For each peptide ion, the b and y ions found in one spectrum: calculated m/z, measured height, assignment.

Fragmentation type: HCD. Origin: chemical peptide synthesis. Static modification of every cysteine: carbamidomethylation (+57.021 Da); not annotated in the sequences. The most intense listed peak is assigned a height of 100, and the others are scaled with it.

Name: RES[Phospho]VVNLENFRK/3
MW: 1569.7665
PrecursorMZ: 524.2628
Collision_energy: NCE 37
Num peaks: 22
147.113 6 y1
225.645 2 y3++
282.666 5 y4++
286.151 37 b2
303.214 7 y2
326.147 1 b5++
347.188 3 y5++
403.730 8 y6++
439.710 1 b7++
450.282 23 y3
453.149 7 b3
460.751 5 y7++
510.285 1 y8++
552.218 11 b4
564.325 96 y4
651.286 39 b5
693.368 100 y5
765.329 56 b6
806.452 42 y6
878.413 6 b7
920.495 41 y7
1007.456 1 b8

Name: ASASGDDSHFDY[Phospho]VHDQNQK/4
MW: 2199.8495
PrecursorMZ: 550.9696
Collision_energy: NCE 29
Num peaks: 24
147.113 3 y1
159.076 27 b2
385.183 8 y6++
434.717 1 y7++
504.209 3 y11+++
517.273 5 y4
533.219 8 y12+++
556.232 4 y8++
571.562 5 y13+++
609.904 10 y14+++
613.746 4 y9++
628.911 43 y15+++
632.300 8 y5
657.922 100 y16+++
681.601 64 y17+++
687.280 13 y10++
710.611 13 y18+++
755.809 6 y11++
769.359 8 y6
799.325 6 y12++
856.839 6 y13++
914.352 6 y14++
942.863 17 y15++
986.379 17 y16++

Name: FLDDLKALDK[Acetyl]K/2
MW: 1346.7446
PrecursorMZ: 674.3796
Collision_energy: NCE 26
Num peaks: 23
147.113 10 y1
261.160 18 b2
317.218 100 y2
376.187 9 b3
429.276 3 y7++
432.245 12 y3
486.790 7 y8++
491.214 22 b4
544.303 31 y9++
545.329 9 y4
600.845 19 y10++
604.298 11 b5
616.366 30 y5
732.393 5 b6
744.461 24 y6
803.430 9 b7
857.545 16 y7
916.514 8 b8
972.572 10 y8
1031.541 66 b9
1087.599 37 y9
1200.683 2 y10
1201.646 8 b10

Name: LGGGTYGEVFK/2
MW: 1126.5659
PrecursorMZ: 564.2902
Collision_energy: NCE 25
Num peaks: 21
147.113 8 y1
171.113 42 b2
228.134 11 b3
285.156 6 b4
294.181 14 y2
386.203 5 b5
393.250 6 y3
422.216 3 y7++
479.237 2 y9++
507.748 5 y10++
522.292 3 y4
549.267 3 b6
579.314 27 y5
735.331 2 b8
742.377 36 y6
834.399 3 b9
843.425 15 y7
900.446 14 y8
957.468 64 y9
981.468 2 b10
1014.489 100 y10

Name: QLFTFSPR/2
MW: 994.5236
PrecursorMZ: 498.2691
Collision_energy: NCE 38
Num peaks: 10
175.119 42 y1
242.150 7 b2
272.172 17 y2
359.204 30 y3
389.218 2 b3
506.272 53 y4
607.320 72 y5
724.366 4 b6
754.388 100 y6
867.472 10 y7

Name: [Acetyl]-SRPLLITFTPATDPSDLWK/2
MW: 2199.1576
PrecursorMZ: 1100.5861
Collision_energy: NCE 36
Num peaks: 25
147.113 17 y1
286.151 19 b2
333.192 53 y2
446.276 17 y3
496.288 3 b4
536.313 4 b9++
561.303 8 y4
609.372 10 b5
648.335 3 y5
722.456 17 b6
745.388 76 y6
823.504 9 b7
860.415 4 y7
961.463 3 y8
970.572 15 b8
1071.620 41 b9
1129.552 10 y10
1230.600 2 y11
1239.710 10 b11
1340.757 10 b12
1377.668 2 y12
1455.784 100 b13
1478.716 2 y13
1754.896 18 b16
1867.980 4 b17

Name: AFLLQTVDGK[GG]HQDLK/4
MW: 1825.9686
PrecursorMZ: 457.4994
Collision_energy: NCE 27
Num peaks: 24
147.113 24 y1
219.113 60 b2
260.197 80 y2
332.197 38 b3
375.224 9 y3
441.743 4 y6++
445.281 15 b4
461.572 2 y11+++
470.254 39 y7++
499.267 13 y12+++
503.282 12 y4
527.767 91 y8++
536.962 3 y13+++
573.340 6 b5
577.302 48 y9++
627.826 100 y10++
640.341 19 y5
691.855 59 y11++
748.397 53 y12++
804.939 3 y13++
939.501 11 y7
1054.528 14 y8
1153.596 4 y9
1254.644 4 y10